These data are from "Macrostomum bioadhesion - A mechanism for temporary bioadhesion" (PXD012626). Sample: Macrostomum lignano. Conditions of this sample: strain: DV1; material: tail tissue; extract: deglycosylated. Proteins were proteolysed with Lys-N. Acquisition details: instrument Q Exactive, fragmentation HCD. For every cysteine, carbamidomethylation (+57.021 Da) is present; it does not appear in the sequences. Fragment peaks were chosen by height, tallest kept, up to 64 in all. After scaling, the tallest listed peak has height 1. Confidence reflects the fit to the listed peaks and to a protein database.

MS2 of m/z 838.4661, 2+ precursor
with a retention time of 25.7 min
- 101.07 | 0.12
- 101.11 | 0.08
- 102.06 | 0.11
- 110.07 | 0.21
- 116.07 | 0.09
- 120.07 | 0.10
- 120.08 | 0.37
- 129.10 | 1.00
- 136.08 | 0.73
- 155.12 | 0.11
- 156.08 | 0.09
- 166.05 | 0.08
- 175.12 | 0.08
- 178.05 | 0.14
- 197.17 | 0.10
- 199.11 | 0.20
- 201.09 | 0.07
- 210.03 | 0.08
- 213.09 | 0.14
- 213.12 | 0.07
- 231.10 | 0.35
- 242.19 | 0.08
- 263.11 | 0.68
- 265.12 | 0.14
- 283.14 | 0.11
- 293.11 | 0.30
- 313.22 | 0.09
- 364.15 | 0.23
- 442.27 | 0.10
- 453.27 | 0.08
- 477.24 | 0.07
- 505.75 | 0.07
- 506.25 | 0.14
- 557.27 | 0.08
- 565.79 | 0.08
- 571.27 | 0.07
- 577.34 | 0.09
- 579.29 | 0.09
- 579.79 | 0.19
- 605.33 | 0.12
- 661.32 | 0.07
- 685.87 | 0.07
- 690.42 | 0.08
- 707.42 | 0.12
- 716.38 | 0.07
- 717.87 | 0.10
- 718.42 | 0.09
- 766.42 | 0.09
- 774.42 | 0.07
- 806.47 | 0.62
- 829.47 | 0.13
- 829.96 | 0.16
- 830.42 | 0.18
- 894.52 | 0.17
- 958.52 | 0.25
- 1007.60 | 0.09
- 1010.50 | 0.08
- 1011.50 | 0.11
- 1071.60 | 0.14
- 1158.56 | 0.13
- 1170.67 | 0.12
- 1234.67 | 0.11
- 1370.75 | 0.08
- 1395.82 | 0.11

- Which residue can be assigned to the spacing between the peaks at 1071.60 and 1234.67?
  The observed gap, 163.07, agrees with the residue mass of tyrosine (Y), 163.06.

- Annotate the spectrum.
  101.11 (a_1), 102.06 (imm(E)), 136.08 (imm(Y)), 166.05 (y_1), 199.11 (y_2-CH4SO), 242.19 (b_2), 263.11 (y_2), 313.22 (b_3), 364.15 (y_3), 442.27 (b_4), 477.24 (internal-LAEY), 577.34 (a_5), 605.33 (b_5), 690.42 (a_6), 707.42 (b_12^2+), 716.38 (y_6), 717.87 (y_12^2+), 718.42 (b_6), 766.42 (y_7-CH4SO), 774.42 (y_13^2+), 806.47 (parent-CH4SO^2+), 829.47 (parent-H2O^2+), 829.96 (parent-NH3^2+), 830.42 (y_7), 894.52 (y_8-CH4SO), 958.52 (y_8), 1007.60 (y_9-CH4SO), 1071.60 (y_9), 1170.67 (y_10-CH4SO), 1234.67 (y_10), 1370.75 (y_12-CH4SO), 1395.82 (b_12-H2O)

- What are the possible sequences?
  * KLAEYIKNRPVTPM[Oxidation] (secure)

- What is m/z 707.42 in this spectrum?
  The ion b_12^2+ accounts for m/z 707.42: the first 12 residues (KLAEYIKNRPVT), charge 2+.